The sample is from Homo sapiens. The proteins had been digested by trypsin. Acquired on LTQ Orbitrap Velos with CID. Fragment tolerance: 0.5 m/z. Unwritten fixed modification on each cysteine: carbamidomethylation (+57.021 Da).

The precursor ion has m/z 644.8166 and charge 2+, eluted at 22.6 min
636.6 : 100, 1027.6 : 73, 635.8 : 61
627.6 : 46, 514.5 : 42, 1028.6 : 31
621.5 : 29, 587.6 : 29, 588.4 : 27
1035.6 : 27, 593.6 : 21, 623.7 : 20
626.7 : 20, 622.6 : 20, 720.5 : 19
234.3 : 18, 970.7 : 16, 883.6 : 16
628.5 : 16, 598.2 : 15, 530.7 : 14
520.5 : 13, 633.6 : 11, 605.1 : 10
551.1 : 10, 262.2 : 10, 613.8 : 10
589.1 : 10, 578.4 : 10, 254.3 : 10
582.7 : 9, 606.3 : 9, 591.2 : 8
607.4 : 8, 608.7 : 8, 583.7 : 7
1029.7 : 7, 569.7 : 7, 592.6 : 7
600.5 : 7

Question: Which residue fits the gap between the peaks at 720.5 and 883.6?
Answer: It works out to 163.1, which fits tyrosine (Y) (residue mass 163.1).

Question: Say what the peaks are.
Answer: 1027.6 = y(9), 635.8 = prec-H2O^2+, 514.5 = y(9)^2+, 1028.6 = y(9) isotope, 621.5 = y(5), 1035.6 = b(9), 720.5 = y(6), 234.3 = a(2), 970.7 = y(8), 883.6 = y(7), 520.5 = y(4), 262.2 = b(2), 254.3 = y(2)

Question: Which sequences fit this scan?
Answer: NFGSYVTHETK(+6.02), very high, 99%

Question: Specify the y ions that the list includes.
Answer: y2, y4, y5, y6, y7, y8 and y9.